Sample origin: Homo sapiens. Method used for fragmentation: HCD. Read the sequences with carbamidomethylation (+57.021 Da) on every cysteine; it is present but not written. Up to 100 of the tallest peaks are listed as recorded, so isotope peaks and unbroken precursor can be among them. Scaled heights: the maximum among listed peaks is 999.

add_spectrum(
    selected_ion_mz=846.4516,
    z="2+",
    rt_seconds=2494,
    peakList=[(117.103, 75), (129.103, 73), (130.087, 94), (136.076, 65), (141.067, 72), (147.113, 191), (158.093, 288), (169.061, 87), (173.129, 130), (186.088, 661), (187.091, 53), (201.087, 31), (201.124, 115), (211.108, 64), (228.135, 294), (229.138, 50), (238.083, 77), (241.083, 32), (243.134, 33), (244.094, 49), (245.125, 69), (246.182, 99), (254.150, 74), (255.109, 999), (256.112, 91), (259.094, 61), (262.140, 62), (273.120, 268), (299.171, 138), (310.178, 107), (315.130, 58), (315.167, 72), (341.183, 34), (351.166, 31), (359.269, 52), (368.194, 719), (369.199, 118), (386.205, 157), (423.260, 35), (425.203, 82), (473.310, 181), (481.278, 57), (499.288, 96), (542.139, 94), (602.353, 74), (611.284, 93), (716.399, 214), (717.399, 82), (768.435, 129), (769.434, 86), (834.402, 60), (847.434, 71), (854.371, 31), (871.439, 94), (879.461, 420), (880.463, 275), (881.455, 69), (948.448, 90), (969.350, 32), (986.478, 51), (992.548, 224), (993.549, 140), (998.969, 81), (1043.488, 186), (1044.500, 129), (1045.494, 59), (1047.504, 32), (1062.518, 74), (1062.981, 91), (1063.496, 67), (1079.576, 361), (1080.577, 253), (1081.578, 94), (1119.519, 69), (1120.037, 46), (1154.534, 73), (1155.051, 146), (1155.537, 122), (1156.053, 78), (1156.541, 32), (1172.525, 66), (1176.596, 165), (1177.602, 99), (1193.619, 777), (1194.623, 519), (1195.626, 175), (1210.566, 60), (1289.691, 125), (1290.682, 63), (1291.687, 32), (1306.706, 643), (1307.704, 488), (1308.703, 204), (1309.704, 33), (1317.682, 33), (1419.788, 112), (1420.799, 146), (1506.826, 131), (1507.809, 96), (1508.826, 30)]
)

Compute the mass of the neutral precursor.
Taking the proton mass 1.00728 off the m/z and then multiplying by 2 gives 1690.889 Da.

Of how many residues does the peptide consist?
The peptide is 15 residues long.

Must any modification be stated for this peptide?
Nope.

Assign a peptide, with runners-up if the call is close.
NASILNSLYNENLVK, very strong

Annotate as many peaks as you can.
129.103,y1-H2O+
130.087,y1-NH3+
136.076,Imm-Y
147.113,y1+
158.093,a2+
169.061,b2-NH3+
173.129,internal SI-CO
186.088,b2+
187.091,b2+ isotope
201.124,internal SI
228.135,internal LN
229.138,internal LN isotope
244.094,internal NE
245.125,a3+
246.182,y2+
255.109,b3-H2O+
256.112,b3-H2O+ isotope
273.120,b3+
315.167,internal LNS
359.269,y3+
368.194,b4-H2O+
369.199,b4-H2O+ isotope
386.205,b4+
473.310,y4+
481.278,b5-H2O+
499.288,b5+
602.353,y5+
716.399,y6+
717.399,y6+ isotope
879.461,y7+
880.463,y7+ isotope
992.548,y8+
993.549,y8+ isotope
1079.576,y9+
1080.577,y9+ isotope
1081.578,y9+ 2nd isotope
1176.596,y10-NH3+
1177.602,y10-NH3+ isotope
1193.619,y10+
1194.623,y10+ isotope
1195.626,y10+ 2nd isotope
1306.706,y11+
1307.704,y11+ isotope
1308.703,y11+ 2nd isotope
1309.704,y11+ 3rd isotope
1419.788,y12+
1420.799,y12+ isotope
1506.826,y13+

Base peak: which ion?
m/z 255.109 corresponds to b3-H2O+, i.e. the first 3 residues (NAS), charge 1+ after loss of water.

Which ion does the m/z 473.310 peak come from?
What appears at m/z 473.310 is y4+, namely the last 4 residues (NLVK), charge 1+.

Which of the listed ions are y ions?
y1, y2, y3, y4, y5, y6, y7, y8, y9, y10, y11, y12 and y13.

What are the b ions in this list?
b2, b3, b4 and b5.